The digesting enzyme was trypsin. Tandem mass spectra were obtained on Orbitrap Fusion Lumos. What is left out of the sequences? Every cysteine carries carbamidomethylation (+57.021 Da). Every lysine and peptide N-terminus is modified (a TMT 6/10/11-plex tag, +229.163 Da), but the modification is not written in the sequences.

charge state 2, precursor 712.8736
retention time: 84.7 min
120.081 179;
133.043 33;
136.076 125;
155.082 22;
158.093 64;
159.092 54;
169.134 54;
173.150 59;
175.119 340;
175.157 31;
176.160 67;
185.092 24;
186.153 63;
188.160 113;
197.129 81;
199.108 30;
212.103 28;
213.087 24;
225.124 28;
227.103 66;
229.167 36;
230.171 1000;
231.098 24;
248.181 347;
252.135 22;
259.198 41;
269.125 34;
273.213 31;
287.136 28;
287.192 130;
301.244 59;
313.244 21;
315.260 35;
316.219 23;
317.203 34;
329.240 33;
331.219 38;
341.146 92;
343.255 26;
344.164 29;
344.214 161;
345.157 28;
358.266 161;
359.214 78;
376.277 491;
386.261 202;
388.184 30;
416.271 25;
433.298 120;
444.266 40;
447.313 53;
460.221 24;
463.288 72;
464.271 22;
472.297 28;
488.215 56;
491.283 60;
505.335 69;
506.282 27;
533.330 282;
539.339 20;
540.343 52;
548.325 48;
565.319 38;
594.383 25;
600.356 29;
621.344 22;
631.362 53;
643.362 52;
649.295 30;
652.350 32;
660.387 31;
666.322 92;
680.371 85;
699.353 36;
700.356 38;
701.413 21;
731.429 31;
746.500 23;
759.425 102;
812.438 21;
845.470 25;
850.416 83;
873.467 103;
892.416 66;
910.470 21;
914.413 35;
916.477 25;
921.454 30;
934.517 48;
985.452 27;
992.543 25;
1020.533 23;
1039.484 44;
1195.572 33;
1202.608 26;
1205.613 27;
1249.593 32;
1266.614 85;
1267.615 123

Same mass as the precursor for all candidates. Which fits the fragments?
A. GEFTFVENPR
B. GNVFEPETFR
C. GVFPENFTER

Chosen: C (GVFPENFTER). Per candidate, the matched b and y ions number 3 for A, 3 for B and 10 for C.

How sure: 0.99
Labelled peaks: immonium F 120.081, y(1)-NH3 158.093, y(1) 175.119, intact tag 230.171, a(1) 259.198, y(2)-NH3 287.136, b(1) 287.192, int(PEN) 341.146, a(2) 358.266, b(2) 386.261, y(3)-NH3 388.184, int(FPEN) 488.215, a(3) 505.335, b(3) 533.330, y(5)-NH3 649.295, y(5) 666.322, a(5) 731.429, b(5) 759.425, a(6) 845.470, b(6) 873.467, y(7) 892.416, a(7) 992.543, b(7) 1020.533, y(8) 1039.484